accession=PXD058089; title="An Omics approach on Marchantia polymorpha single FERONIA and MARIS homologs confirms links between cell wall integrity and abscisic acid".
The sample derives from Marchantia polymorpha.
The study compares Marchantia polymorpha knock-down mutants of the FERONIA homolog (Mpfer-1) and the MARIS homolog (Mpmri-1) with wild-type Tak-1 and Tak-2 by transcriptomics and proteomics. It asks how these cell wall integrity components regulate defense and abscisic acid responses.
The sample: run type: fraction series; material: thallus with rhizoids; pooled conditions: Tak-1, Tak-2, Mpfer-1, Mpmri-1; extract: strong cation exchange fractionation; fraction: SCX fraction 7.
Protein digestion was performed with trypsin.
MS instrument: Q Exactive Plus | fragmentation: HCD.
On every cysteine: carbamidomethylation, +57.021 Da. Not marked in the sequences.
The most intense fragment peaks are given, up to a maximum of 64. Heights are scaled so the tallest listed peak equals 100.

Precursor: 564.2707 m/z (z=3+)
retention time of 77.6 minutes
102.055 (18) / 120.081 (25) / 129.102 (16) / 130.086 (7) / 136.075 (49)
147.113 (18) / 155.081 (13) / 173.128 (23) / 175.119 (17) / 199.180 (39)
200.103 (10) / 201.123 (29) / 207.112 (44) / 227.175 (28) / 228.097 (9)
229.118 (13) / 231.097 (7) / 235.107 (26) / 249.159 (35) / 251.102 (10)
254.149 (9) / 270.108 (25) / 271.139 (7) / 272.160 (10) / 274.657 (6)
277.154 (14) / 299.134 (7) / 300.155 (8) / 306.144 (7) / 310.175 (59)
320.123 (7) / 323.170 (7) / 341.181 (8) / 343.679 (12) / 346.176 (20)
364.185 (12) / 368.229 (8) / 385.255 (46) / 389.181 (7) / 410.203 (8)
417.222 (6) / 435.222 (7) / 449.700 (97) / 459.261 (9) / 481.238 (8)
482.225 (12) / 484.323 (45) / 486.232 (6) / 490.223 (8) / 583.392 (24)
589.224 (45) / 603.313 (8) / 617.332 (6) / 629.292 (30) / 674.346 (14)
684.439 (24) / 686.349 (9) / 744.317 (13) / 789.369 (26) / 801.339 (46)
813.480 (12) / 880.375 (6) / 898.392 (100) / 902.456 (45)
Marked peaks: 147.113 y1, 310.175 y2, 482.225 y4, 629.292 y5, 744.317 y6, 801.339 y7, 898.392 y8, 449.700 y8²⁺, 277.154 b2, 364.185 b3, 129.102 y1-H2O, 130.086 y1-NH3, 306.144 y5-H2O²⁺, 880.375 y8-H2O, 346.176 b3-H2O, 459.261 b4-H2O, 617.332 b6-H2O, 249.159 a2, 155.081 internal-PG, 173.128 internal-SI-CO, 201.123 internal-SI, 251.102 internal-YS, 254.149 internal-SIA-H2O, 270.108 internal-PGD, 272.160 internal-SIA, 320.123 internal-GDF, 435.222 internal-YSIA, 589.224 internal-PGDFGD, 120.081 immonium F, 136.075 immonium Y
Peptide: LYSIASSAPGDFGDYK
Reliability: very strong, 99%
Bonds covered: 9 of 15
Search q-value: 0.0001
Stretches of unproven order: L1-Y2, I4-A8, G13-D14
Another precursor seems to contribute: LLLDAIEGER (2+), giving 175.119 y1, 227.175 b2, 490.223 y4, 674.346 y6, 789.369 y7, 902.456 y8